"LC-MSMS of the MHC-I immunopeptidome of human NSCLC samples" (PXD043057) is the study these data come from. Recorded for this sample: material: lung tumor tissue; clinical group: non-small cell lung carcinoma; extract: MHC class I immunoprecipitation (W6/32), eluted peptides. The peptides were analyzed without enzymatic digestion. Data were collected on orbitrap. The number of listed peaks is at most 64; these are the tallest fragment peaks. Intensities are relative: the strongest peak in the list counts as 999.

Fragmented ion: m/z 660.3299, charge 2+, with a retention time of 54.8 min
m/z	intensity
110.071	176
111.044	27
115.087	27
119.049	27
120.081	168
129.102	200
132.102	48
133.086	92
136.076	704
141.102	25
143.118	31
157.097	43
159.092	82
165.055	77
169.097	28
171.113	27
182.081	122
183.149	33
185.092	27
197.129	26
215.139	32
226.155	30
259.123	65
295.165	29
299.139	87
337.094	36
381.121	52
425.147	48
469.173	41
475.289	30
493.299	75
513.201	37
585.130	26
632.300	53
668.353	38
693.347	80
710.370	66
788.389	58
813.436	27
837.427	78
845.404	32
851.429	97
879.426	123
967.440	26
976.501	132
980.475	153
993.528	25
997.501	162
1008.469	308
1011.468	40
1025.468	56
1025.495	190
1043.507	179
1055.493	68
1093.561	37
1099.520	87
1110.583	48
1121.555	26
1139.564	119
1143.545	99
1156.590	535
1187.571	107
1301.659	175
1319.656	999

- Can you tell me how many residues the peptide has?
  9 residues long.

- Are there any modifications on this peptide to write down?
  The answer is no.

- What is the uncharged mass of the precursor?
  The calculation (m/z − 1.00728) × 2 returns 1318.645 Da.

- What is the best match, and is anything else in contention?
  YYRARWELY, probability 99%

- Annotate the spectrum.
  - y1, 182.081
- y2, 295.165
- y6, 837.427
- y7, 993.528
- y8, 1156.590
- b5, 710.370
- b7, 1025.495
- y7-NH3, 976.501
- y8-NH3, 1139.564
- b5-NH3, 693.347
- b6-NH3, 879.426
- b7-NH3, 1008.469
- b8-NH3, 1121.555
- a2, 299.139
- a7, 997.501
- p, 1319.656
- imm Y, 136.076
- imm W, 159.092

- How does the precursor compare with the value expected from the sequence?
  Calculated m/z: 660.3302; error: -0.5 ppm.